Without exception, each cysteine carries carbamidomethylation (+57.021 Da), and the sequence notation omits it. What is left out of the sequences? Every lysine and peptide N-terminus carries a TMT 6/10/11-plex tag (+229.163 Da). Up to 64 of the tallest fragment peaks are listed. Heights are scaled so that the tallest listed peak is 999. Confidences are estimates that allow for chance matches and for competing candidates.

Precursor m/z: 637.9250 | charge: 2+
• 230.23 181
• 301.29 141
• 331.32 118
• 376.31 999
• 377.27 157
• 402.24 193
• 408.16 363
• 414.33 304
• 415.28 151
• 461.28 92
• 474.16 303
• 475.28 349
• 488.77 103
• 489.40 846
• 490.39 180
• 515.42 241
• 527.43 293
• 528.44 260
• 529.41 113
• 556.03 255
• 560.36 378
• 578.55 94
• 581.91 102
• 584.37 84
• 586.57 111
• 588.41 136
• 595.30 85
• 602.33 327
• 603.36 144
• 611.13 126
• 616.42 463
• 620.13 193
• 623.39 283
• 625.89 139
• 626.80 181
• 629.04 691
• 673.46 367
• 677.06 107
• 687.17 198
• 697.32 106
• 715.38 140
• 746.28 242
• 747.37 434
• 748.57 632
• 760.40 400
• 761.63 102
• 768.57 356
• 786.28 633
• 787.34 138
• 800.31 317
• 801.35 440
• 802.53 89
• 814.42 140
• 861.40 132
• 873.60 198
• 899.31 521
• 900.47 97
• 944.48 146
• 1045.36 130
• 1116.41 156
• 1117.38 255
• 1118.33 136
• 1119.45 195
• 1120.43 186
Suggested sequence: TALSIALK [0.99]
Molecular formula: C53[13C]8H109N11[15N]2O15 | Calculated mass: 1273.8375 Da | Mass error: -1.6 ppm | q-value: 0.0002 | Stretches of unproven order: none
Peak annotations: 376.31: y1; 489.40: y2; 560.36: y3; 673.46: y4; 760.40: y5; 873.60: y6; 944.48: y7; 331.32: b1; 402.24: b2; 515.42: b3; 602.33: b4; 715.38: b5; 786.28: b6; 899.31: b7; 584.37: b4-H2O; 697.32: b5-H2O; 629.04: precursor-H2O^2; 377.27: y1+i; 490.39: y2+i; 603.36: b4+i; 787.34: b6+i; 900.47: b7+i

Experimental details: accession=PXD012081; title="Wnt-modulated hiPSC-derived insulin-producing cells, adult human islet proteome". The sample was prepared from Homo sapiens. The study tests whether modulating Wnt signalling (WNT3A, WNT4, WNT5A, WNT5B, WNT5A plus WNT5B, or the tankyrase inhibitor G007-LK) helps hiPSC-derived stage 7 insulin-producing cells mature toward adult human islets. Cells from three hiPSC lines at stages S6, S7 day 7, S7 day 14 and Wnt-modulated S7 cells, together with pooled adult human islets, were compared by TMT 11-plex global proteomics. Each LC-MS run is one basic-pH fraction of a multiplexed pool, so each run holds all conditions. Sample conditions: run type: fraction series; material: hiPSC-derived pancreatic endocrine cells and adult pancreatic islets (mixed in TMT pool); extract: basic pH reversed-phase peptide fraction. The digesting enzyme was trypsin. Spectra were recorded on Orbitrap Fusion using CID fragmentation. Low-resolution MS/MS; allow 0.5 m/z on fragment masses.